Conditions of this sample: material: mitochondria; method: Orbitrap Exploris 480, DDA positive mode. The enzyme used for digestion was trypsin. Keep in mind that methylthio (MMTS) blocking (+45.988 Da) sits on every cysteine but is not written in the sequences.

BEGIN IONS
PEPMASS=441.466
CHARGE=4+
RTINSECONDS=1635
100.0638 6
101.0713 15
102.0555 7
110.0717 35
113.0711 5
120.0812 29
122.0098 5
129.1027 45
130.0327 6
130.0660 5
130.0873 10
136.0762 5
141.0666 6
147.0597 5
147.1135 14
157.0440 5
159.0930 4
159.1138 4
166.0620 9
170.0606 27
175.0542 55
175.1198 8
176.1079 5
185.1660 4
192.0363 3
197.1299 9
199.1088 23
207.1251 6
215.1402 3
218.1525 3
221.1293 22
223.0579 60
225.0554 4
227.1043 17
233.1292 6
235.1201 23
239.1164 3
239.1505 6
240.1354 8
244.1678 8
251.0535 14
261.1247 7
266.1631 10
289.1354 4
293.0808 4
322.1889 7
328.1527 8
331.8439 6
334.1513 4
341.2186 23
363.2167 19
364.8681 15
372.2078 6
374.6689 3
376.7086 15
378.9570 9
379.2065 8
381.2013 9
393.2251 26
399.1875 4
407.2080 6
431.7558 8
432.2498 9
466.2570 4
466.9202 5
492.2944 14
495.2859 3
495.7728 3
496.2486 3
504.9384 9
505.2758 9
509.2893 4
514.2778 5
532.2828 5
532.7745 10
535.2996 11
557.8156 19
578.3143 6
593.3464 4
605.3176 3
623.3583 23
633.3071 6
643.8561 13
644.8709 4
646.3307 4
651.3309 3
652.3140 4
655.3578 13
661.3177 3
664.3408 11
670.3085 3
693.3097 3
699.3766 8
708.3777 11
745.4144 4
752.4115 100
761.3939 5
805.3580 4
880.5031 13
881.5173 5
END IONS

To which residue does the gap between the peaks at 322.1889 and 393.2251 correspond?
The distance between the peaks is 71.0362, which fits the residue mass of alanine (A), 71.0371.

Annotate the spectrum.
752.4115: y6+, 223.0579: a2+, 110.0717: immonium H, 120.0812: immonium F, 393.2251: y3+, 363.2167: internal PHK, 557.8156: y9++, 376.7086: y6++, 492.2944: y4+, 251.0535: b2+, 880.5031: y7+, 655.3578: y5+, 643.8561: y11++, 708.3777: y12++, 505.2758: y13+++ M+1, 504.9384: y13+++, 378.9570: y13++++, 379.2065: y13++++ M+1, 175.1198: y1+, 699.3766: y12-H2O++, 328.1527: internal PET, 322.1889: y2+, 102.0555: immonium E, 407.2080: internal TAPH, 372.2078: y9+++, 136.0762: immonium Y, 509.2893: y8++, 399.1875: internal PETA

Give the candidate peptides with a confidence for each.
TCPETAPHKPYVAFR
Confidence: 99%